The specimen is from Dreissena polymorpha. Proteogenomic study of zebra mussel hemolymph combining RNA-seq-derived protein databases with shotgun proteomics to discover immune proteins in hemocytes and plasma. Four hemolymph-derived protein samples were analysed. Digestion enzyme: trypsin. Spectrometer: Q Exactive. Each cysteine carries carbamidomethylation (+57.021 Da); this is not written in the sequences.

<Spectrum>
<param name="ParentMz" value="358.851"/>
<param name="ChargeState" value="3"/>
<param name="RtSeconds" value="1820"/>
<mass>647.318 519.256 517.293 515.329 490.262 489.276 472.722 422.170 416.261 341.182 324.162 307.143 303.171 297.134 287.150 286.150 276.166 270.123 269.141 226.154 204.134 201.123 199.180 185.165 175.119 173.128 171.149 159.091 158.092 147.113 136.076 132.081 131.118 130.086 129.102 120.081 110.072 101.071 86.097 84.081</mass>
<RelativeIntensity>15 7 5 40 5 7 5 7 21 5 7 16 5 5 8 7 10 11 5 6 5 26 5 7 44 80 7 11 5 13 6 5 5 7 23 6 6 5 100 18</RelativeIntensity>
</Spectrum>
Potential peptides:
  LQWPKDCK [99%]
Matched intensity: 40%
Bonds covered: 4 of 7
Neutral mass: 1073.531 Da
Order not fixed by the main ion series: L1-W3, P4-K5
Explained peaks: 86.097 (imm. L/I), 129.102 (y1-H2O), 84.081 (imm. K-NH3), 307.143 (y2), 647.318 (y5), 147.113 (y1), 159.091 (imm. W), 324.162 (y5(2+)), 422.170 (y3), 130.086 (y1-NH3), 341.182 (internal-PKD), 472.722 (y7-NH3(2+)), 101.071 (imm. Q)